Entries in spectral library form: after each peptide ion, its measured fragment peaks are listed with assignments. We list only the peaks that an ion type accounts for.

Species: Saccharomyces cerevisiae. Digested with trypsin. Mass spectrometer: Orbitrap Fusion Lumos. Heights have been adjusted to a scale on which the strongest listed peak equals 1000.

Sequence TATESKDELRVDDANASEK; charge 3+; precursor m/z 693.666
[129.102, 303] (y_1-H2O);
[130.086, 183] (y_1-NH3);
[145.097, 804] (a_2);
[147.113, 267] (y_1);
[173.092, 520] (b_2);
[203.102, 161] (internal-TE-CO);
[213.087, 59] (internal-TE-H2O);
[216.134, 89] (internal-SK);
[231.098, 134] (internal-TE);
[256.129, 133] (b_3-H2O);
[258.144, 187] (y_2-H2O);
[274.140, 144] (b_3);
[276.155, 145] (y_2);
[363.187, 224] (y_3);
[385.170, 84] (b_4-H2O);
[434.224, 95] (y_4);
[548.267, 64] (y_5);
[609.310, 321] (y_11^2);
[619.304, 253] (y_6);
[636.304, 533] (y_17^3);
[659.982, 174] (y_18^3);
[673.331, 74] (b_12^2);
[673.831, 200] (y_12^2);
[687.662, 213] (parent-H2O^3);
[730.849, 108] (b_13^2);
[731.344, 352] (y_13^2);
[733.337, 91] (b_7);
[734.333, 179] (y_7);
[766.363, 96] (b_14^2);
[795.391, 184] (y_14^2);
[823.389, 108] (b_15^2);
[829.899, 105] (y_15-H2O^2);
[838.908, 822] (y_15^2);
[849.359, 88] (y_8);
[862.380, 81] (b_8);
[894.424, 160] (y_16-H2O^2);
[903.429, 519] (y_16^2);
[944.948, 109] (y_17-H2O^2);
[945.445, 199] (y_17-NH3^2);
[948.430, 77] (y_9);
[953.953, 754] (y_17^2);
[954.454, 1000] (y_17^2+i);
[989.470, 101] (y_18^2)
Certainty: firm, 99%

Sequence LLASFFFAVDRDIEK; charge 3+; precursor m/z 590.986
[120.081, 122] (Imm-F);
[129.102, 49] (y_1-H2O);
[130.086, 38] (y_1-NH3);
[147.113, 92] (y_1);
[157.134, 42] (internal-LA-CO);
[185.128, 68] (internal-LA);
[199.180, 574] (a_2);
[207.113, 25] (internal-SF-CO);
[227.175, 228] (b_2);
[235.108, 29] (internal-SF);
[258.145, 54] (y_2-H2O);
[267.149, 41] (internal-FF-CO);
[276.155, 62] (y_2);
[288.134, 120] (internal-ASF-H2O);
[295.144, 27] (internal-FF);
[298.212, 26] (b_3);
[306.145, 44] (internal-ASF);
[382.175, 30] (internal-SFF);
[389.239, 50] (y_3);
[453.212, 34] (internal-ASFF);
[546.788, 60] (y_9^2);
[620.322, 131] (y_10^2);
[660.368, 104] (y_5);
[693.857, 123] (y_11^2);
[737.373, 247] (y_12^2);
[763.885, 59] (y_13-H2O^2);
[772.891, 1000] (y_13^2);
[775.395, 79] (y_6);
[829.433, 195] (y_14^2);
[874.463, 107] (y_7);
[927.490, 29] (y_8-H2O);
[928.473, 24] (y_8-NH3);
[945.500, 250] (y_8);
[1074.558, 23] (y_9-H2O);
[1092.569, 290] (y_9);
[1239.637, 105] (y_10)
Certainty: firm, 99%

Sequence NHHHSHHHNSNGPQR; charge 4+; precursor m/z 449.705
[110.071, 939] (Imm-H);
[175.119, 311] (y_1);
[200.619, 230] (y_3^2);
[207.087, 80] (internal-HS-H2O);
[225.098, 80] (internal-HS);
[229.129, 112] (y_4^2);
[235.082, 354] (b_2-NH3);
[247.130, 122] (internal-HH-CO);
[252.109, 494] (b_2);
[275.125, 328] (internal-HH);
[286.150, 153] (y_5^2);
[303.177, 308] (y_2);
[344.147, 114] (internal-HHS-H2O);
[362.156, 84] (internal-HHS);
[371.158, 271] (b_3-H2O);
[372.139, 81] (b_3-NH3);
[380.164, 128] (b_9^3);
[383.203, 91] (y_3-NH3);
[389.168, 267] (b_3);
[400.230, 513] (y_3);
[409.175, 78] (b_10^3);
[440.225, 90] (y_4-NH3);
[444.192, 134] (b_7^2);
[446.702, 105] (y_8-NH3^2);
[457.251, 1000] (y_4);
[499.217, 144] (internal-HHHS);
[512.721, 121] (b_8^2);
[515.571, 80] (y_13^3);
[523.749, 92] (y_9^2);
[526.227, 100] (b_4);
[554.268, 167] (y_5-NH3);
[571.295, 388] (y_5);
[613.259, 100] (b_5);
[641.300, 182] (y_6-NH3);
[658.327, 287] (y_6);
[732.308, 70] (b_6-H2O);
[733.296, 74] (b_6-NH3);
[738.314, 74] (b_13-H2O^2);
[750.319, 131] (b_6);
[755.343, 188] (y_7-NH3);
[772.369, 282] (y_7);
[887.374, 122] (b_7);
[892.400, 94] (y_8-NH3);
[909.427, 149] (y_8)
Certainty: firm, 99%